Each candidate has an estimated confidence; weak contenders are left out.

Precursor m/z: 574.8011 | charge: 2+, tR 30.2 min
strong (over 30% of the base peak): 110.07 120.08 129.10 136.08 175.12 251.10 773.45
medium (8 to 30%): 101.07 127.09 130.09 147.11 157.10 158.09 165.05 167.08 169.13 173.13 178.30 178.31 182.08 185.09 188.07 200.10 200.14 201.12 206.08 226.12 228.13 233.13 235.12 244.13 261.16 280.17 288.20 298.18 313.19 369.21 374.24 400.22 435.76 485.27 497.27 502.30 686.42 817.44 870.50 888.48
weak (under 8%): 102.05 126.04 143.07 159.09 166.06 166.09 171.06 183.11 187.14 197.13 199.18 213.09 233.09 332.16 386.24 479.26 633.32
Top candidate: M[+15.9949]IAALLETDR (prob. 90%)
Formula: C48H85N13O17S; Matched intensity: 12%; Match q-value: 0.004; Organism: Scylla paramamosain; Stretches of unproven order: M1-I2, A4-L5, L6-D9
Annotation:
mz,ion
102.05,imm. E
158.09,y1-NH3
175.12,y1
197.13,b2-CH4SO
233.13,a2
332.16,b3
400.22,y7-H2O^2
633.32,y5
817.44,y7
888.48,y8

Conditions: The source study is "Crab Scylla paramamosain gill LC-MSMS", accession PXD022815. Sample source (organism): Scylla paramamosain. Digestion enzyme: trypsin. Acquired on Orbitrap Fusion Lumos with HCD.